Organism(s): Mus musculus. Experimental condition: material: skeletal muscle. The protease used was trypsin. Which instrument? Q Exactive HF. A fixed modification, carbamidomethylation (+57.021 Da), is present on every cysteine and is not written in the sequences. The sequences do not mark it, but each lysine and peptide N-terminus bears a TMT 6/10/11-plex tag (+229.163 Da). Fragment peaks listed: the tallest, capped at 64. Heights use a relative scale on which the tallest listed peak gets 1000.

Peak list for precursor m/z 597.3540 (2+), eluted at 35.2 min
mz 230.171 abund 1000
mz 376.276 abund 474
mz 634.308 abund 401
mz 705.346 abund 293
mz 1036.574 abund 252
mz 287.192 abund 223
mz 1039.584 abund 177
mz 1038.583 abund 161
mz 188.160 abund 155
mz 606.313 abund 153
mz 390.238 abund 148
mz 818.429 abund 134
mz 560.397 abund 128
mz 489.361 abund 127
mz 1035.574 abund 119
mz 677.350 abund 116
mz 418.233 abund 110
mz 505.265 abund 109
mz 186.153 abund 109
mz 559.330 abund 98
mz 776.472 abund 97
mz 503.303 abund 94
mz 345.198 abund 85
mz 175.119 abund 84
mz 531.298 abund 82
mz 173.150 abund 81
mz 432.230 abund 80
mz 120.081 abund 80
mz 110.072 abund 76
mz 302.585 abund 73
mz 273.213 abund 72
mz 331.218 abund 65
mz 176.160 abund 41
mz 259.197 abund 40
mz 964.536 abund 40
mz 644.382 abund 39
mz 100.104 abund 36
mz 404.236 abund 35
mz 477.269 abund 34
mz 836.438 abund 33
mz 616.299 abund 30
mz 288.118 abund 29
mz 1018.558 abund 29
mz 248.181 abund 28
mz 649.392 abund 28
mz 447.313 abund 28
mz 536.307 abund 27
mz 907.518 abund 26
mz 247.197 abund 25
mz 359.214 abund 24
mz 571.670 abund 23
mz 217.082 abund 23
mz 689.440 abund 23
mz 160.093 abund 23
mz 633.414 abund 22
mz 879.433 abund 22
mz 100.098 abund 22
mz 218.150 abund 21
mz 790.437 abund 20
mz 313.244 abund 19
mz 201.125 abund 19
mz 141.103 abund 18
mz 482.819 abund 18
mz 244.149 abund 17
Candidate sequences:
1. GMSEALK [secure]
Molecular formula: C46[13C]8H94N10[15N]2O15S
Order taken from the database: none
Explained peaks:
mz 230.171 abund 1000 = tag ion
mz 376.276 abund 474 = y1
mz 634.308 abund 401 = b4
mz 705.346 abund 293 = b5
mz 1036.574 abund 252 = unassigned
mz 287.192 abund 223 = b1
mz 1039.584 abund 177 = unassigned
mz 1038.583 abund 161 = unassigned
mz 188.160 abund 155 = unassigned
mz 606.313 abund 153 = a4
mz 390.238 abund 148 = a2
mz 818.429 abund 134 = b6
mz 560.397 abund 128 = y3
mz 489.361 abund 127 = y2
mz 1035.574 abund 119 = unassigned
mz 677.350 abund 116 = a5
mz 418.233 abund 110 = b2
mz 505.265 abund 109 = b3
mz 186.153 abund 109 = unassigned
mz 559.330 abund 98 = unassigned
mz 776.472 abund 97 = y5
mz 503.303 abund 94 = unassigned
mz 345.198 abund 85 = unassigned
mz 175.119 abund 84 = unassigned
mz 531.298 abund 82 = unassigned
mz 173.150 abund 81 = unassigned
mz 432.230 abund 80 = unassigned
mz 120.081 abund 80 = unassigned
mz 110.072 abund 76 = unassigned
mz 302.585 abund 73 = unassigned
mz 273.213 abund 72 = unassigned
mz 331.218 abund 65 = unassigned
mz 176.160 abund 41 = unassigned
mz 259.197 abund 40 = a1
mz 964.536 abund 40 = unassigned
mz 644.382 abund 39 = unassigned
mz 100.104 abund 36 = unassigned
mz 404.236 abund 35 = unassigned
mz 477.269 abund 34 = a3
mz 836.438 abund 33 = unassigned
mz 616.299 abund 30 = b4-H2O
mz 288.118 abund 29 = SEA internal
mz 1018.558 abund 29 = unassigned
mz 248.181 abund 28 = unassigned
mz 649.392 abund 28 = unassigned
mz 447.313 abund 28 = unassigned
mz 536.307 abund 27 = unassigned
mz 907.518 abund 26 = y6
mz 247.197 abund 25 = unassigned
mz 359.214 abund 24 = unassigned
mz 571.670 abund 23 = unassigned
mz 217.082 abund 23 = unassigned
mz 689.440 abund 23 = y4
mz 160.093 abund 23 = unassigned
mz 633.414 abund 22 = unassigned
mz 879.433 abund 22 = unassigned
mz 100.098 abund 22 = unassigned
mz 218.150 abund 21 = unassigned
mz 790.437 abund 20 = a6
mz 313.244 abund 19 = unassigned
mz 201.125 abund 19 = unassigned
mz 141.103 abund 18 = unassigned
mz 482.819 abund 18 = unassigned
mz 244.149 abund 17 = unassigned